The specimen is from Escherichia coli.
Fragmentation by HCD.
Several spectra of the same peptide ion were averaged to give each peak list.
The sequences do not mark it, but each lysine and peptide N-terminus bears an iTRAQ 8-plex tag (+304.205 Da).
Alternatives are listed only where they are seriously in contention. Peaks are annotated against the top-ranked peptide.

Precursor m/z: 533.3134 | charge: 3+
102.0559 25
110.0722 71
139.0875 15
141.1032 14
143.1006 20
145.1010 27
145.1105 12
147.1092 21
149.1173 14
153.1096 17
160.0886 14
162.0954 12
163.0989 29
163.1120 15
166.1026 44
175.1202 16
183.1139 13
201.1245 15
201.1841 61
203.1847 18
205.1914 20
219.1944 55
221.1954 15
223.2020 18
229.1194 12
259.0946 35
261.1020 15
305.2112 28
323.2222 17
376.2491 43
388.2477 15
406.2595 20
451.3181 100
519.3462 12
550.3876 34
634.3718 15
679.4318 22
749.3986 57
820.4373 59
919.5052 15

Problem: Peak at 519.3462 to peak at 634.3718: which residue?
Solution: The gap equals 115.0256 and corresponds to asparagine (N) with deamidation, which has a residue mass of 115.0269.

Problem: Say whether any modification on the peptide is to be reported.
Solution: Modified: yes (deamidation on N3).

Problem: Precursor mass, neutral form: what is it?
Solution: 1596.918 Da, where the mass equals 3 times (m/z − 1.00728).

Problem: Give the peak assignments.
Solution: 451.3181 [y1 +K], 550.3876 [y2 +V], 679.4318 [y3 +E], 406.2595 [b1 +T], 519.3462 [b2 +L], 634.3718 [b3 +N[Deamidated]], 749.3986 [b4 +D], 820.4373 [b5 +A], 919.5052 [b6 +V], 102.0559 [imm E], 305.2112 [tag ion]

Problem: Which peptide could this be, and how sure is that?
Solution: TLN[Deamidated]DAVEVK 0.99

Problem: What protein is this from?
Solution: Large ribosomal subunit protein uL6 (rplF, P0AG55), residues 36 to 44.

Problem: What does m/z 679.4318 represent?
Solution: You are looking at y3 at m/z 679.4318, which corresponds to the last 3 residues (EVK), charge 1+.